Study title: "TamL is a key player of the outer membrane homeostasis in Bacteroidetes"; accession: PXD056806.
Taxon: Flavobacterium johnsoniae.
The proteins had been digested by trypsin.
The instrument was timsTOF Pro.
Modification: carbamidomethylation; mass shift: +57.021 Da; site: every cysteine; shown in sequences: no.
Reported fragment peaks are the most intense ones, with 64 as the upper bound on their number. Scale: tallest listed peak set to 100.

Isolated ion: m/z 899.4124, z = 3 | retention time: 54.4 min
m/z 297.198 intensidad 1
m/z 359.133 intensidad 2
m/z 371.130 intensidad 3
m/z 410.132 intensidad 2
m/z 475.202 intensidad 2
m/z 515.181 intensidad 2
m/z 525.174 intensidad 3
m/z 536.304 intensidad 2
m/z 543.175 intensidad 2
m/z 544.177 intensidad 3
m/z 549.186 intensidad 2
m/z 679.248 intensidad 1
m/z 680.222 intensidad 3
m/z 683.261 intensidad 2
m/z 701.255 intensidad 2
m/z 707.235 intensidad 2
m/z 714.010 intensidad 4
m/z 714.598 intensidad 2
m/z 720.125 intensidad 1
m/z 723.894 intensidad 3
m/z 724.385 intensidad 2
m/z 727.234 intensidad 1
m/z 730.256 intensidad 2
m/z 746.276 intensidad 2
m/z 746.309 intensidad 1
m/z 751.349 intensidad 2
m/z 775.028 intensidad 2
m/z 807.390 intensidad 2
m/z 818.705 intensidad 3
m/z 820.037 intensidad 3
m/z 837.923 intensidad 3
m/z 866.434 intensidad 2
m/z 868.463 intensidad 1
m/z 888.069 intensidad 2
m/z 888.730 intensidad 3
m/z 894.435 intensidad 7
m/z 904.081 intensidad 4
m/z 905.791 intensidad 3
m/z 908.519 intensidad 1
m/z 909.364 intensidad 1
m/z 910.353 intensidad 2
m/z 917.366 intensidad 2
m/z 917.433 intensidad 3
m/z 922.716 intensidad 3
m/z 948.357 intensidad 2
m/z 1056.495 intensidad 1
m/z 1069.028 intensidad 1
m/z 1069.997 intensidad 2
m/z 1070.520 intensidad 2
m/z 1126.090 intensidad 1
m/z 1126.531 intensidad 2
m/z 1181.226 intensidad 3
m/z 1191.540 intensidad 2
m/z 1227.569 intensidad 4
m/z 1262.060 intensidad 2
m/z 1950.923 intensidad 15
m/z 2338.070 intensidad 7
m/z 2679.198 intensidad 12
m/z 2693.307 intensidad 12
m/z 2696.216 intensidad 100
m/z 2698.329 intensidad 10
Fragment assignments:
868.463,y7
894.435,y16^2
1950.923,y17 +Y
2338.070,y20 +SNW
359.133,b3 +GWD
746.276,b6 +SNW
909.364,b7 +Y
543.175,b5-NH3
948.357,b8-H2O
2696.216,precursor
Assignment: GWDSNWYGGNDYGDKLAEDHKIR (60%); alternatively none of these (40%)
Measured neutral mass: 2695.215 Da